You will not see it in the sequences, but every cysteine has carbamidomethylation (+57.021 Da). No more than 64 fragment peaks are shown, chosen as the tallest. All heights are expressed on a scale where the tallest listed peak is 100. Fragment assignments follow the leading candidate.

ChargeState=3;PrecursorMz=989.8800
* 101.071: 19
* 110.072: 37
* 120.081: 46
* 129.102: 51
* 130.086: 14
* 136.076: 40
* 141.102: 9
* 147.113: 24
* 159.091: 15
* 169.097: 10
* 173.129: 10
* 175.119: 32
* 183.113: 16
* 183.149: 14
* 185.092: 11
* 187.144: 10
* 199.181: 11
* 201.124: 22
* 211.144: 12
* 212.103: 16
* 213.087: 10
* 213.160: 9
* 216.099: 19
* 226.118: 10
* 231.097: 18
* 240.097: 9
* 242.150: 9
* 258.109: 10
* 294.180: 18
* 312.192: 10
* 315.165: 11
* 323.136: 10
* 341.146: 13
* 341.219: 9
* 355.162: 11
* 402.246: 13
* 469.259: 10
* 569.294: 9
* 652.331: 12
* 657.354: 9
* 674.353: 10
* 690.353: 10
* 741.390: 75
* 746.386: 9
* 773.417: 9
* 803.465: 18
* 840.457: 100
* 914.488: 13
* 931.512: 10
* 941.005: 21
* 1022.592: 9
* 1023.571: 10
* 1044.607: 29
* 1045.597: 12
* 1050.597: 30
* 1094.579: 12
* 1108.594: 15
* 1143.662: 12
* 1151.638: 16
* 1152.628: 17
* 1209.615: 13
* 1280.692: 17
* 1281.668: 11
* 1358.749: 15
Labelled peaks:
147.11  y1
803.47  y7
931.51  y8
1044.61  y9
1143.66  y10
1358.75  y12
741.39  b7
840.46  b8
469.26  b9++
1050.60  b10
1151.64  b11
1280.69  b12
129.10  y1-H2O
130.09  y1-NH3
914.49  y8-NH3
746.39  b14-H2O++
1152.63  b22-H2O++
1281.67  b24-NH3++
294.18  int(PLT-H2O)
312.19  int(PLT)
315.17  int(VSQ)
341.22  int(QVL)
569.29  int(PLTEQ)
101.07  immonium Q
Suggested sequence: VALRGEDVPLTEQTVSQVLQSAKEQIK with an M+1 precursor (90%)
PTMs: none | Chemical formula: C128H220N36O44 | Calculated mass: 2965.6084 Da | Intensity explained: 48% | Bond coverage: 12 of 26 | Protein's organism: Homo sapiens | Neutral mass: 2966.618 Da (M+1 peak) | Order not shown by the fragments: V1-D7, Q13-V15, S16-Q17, S21-I26

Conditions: organism=Homo sapiens. Experimental condition: material: primary fibroblasts; treatment: untreated control; extract: cytoplasmic fraction; method: LC-MS/MS data-dependent, Q Exactive, label-free. Peptides were produced with trypsin as the protease. Method used for fragmentation: HCD.